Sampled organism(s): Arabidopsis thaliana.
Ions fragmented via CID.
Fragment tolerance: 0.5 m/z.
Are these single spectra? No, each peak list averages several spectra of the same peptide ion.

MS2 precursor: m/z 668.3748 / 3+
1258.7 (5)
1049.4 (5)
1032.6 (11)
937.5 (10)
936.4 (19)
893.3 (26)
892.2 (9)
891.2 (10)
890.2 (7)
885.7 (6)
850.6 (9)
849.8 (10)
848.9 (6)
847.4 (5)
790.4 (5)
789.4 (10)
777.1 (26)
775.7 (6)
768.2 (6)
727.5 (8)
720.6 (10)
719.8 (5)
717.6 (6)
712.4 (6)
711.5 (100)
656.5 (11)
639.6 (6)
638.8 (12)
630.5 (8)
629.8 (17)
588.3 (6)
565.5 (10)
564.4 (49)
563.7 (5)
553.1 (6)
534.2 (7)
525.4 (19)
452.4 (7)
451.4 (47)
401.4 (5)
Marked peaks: y1 = 451.4; y1 iso1 = 452.4; y7-H2O 2+ = 525.4; y7 2+ = 534.2; b7 2+ = 553.1; y2 = 564.4; y2 iso1 = 565.5; b8 2+ = 588.3; b9-H2O 2+ = 629.8; b9 2+ = 638.8; b10-H2O 2+ = 711.5; b10 2+ = 720.6; y3 = 727.5; b11 2+ = 777.1; b4 = 789.4; b4 iso1 = 790.4; b5 = 936.4; b5 iso1 = 937.5; b9-H2O = 1258.7
Best match: [+304.2054]-AYSYFPAATYLK[+304.2054], 0.90
Calculated mass: 2002.1025 Da; Order not fixed by the main ion series: A1-Y4, P6-A7